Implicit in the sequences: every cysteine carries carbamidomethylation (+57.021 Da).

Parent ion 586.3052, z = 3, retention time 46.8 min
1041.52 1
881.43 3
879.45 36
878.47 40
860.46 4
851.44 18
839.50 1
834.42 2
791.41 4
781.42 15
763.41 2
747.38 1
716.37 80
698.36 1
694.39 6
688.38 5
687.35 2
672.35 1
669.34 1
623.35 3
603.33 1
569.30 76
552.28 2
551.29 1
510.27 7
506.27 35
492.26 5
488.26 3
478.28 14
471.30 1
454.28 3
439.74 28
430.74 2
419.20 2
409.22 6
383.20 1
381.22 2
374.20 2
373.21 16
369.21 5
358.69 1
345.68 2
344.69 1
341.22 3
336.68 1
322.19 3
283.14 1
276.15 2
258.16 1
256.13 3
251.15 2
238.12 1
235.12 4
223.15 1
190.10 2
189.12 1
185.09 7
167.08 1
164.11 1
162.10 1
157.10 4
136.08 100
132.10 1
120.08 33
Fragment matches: 120.08 [F immonium] | 132.10 [y(1)+] | 136.08 [Y immonium] | 157.10 [internal PS-CO] | 167.08 [internal PS-H2O] | 185.09 [internal PS] | 189.12 [y(2)+] | 223.15 [internal LH-CO] | 235.12 [internal HP] | 238.12 [internal PSA-H2O] | 251.15 [internal LH] | 256.13 [internal PSA] | 258.16 [b(2)+] | 276.15 [y(3)+] | 322.19 [internal ALH] | 358.69 [b(6)++] | 369.21 [internal PSAL] | 373.21 [y(4)+] | 409.22 [internal SALH] | 430.74 [y(9)-H2O++] | 439.74 [y(9)++] | 454.28 [b(4)+] | 492.26 [y(5)-H2O+] | 506.27 [internal PSALH] | 510.27 [y(5)+] | 551.29 [b(5)-H2O+] | 552.28 [b(5)-NH3+] | 569.30 [b(5)+] | 603.33 [internal PSALHP] | 623.35 [y(6)+] | 688.38 [a(6)+] | 694.39 [y(7)+] | 698.36 [b(6)-H2O+] | 716.37 [b(6)+] | 763.41 [y(8)-H2O+] | 781.42 [y(8)+] | 860.46 [y(9)-H2O+] | 878.47 [y(9)+]
Best hit: RTPVDFYPSALHPSGL - 0.99
Theoretical neutral mass: 1755.8944 Da; Error: -0.4 ppm; Explained intensity: 82%; Backbone bonds with an ion: 13 of 15; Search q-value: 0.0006; Protein: Protein PRRC2B (PRRC2B, Q5JSZ5); Organism: Homo sapiens; Precursor neutral mass: 1755.894 Da; Specificity: one end was not made by the enzyme; Order taken from the database: R1-T2, P3-V4

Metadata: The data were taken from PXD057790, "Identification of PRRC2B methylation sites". Sample origin: Homo sapiens. Conditions of this sample: strain: HEK 293T; extract: chymotrypsin digest. The enzyme used for digestion was chymotrypsin. Fragmentation was carried out by HCD, with Q Exactive as the instrument.